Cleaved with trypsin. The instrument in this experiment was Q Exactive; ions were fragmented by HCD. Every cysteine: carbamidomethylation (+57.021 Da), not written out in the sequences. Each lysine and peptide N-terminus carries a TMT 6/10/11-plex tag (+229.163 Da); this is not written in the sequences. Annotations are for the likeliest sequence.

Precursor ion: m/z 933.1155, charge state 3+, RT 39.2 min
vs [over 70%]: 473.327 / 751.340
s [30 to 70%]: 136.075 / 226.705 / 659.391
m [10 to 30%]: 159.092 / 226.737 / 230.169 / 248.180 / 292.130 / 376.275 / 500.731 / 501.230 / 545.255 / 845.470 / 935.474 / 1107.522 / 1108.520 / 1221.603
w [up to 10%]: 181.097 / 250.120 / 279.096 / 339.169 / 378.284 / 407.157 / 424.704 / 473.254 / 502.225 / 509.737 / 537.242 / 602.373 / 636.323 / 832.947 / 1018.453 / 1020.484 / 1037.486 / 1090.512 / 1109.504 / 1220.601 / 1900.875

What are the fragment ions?
376.275	y1 +K
473.327	y2 +P
602.373	y3 +E
659.391	y4 +G
845.470	y5 +W
473.254	b2 +DQ
636.323	b3 +Y
751.340	b4 +D
1107.522	b8
1220.601	b9 +L
1018.453	b7-H2O
279.096	YD internal
292.130	QY internal
407.157	QYD internal
136.075	immonium Y
159.092	immonium W
230.169	cleaved tag

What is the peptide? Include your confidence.
DQYDPTSALYQYDYWGEPK
Posterior probability: 0.99
Next best: none close

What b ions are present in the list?
b2, b3, b4, b8 and b9.